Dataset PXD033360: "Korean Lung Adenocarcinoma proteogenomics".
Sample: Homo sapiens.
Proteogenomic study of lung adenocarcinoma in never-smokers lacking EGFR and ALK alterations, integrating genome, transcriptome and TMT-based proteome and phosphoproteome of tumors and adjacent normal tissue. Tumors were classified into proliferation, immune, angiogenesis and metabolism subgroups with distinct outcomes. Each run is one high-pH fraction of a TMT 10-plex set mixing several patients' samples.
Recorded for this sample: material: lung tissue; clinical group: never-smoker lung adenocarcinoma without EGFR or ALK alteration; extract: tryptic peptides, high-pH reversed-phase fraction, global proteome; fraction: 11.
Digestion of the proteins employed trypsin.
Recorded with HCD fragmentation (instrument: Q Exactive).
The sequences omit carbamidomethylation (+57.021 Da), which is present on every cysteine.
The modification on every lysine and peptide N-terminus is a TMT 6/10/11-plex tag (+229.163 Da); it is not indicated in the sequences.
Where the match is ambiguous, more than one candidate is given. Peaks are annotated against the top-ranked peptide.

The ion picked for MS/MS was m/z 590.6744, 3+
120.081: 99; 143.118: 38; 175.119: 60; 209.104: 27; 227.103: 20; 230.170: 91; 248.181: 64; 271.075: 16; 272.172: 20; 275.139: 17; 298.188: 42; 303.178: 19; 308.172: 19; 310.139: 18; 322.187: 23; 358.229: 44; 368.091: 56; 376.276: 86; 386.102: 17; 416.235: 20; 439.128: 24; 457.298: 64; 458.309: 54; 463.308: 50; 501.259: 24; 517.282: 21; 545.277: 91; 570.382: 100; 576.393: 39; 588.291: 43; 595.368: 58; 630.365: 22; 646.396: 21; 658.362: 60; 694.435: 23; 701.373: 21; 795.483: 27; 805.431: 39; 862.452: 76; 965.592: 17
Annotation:
mz,ion
175.119,y1 +R
458.309,y4 +AVL
595.368,y5 +H
298.188,y5++
694.435,y6 +V
795.483,y7 +T
965.592,y9 +GL
416.235,b2 +GE
545.277,b3 +E
658.362,b4 +L
805.431,b5 +F
862.452,b6 +G
517.282,a3
630.365,a4
209.104,internal HA
308.172,internal VHA
120.081,immonium F
230.170,whole tag
Best candidate: GEELFGLTVHAVLR (confident)
Modifications: only the fixed ones
Chemical formula: C78[13C]4H133N20[15N]O22
Precursor error: -1.4 ppm
Share of listed intensity explained: 51%
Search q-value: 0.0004
Protein match: Histone-lysine N-methyltransferase 2D (KMT2D, O14686)
Protein positions: 5290-5303
Residues the ladder does not order: G1-E2, A11-L13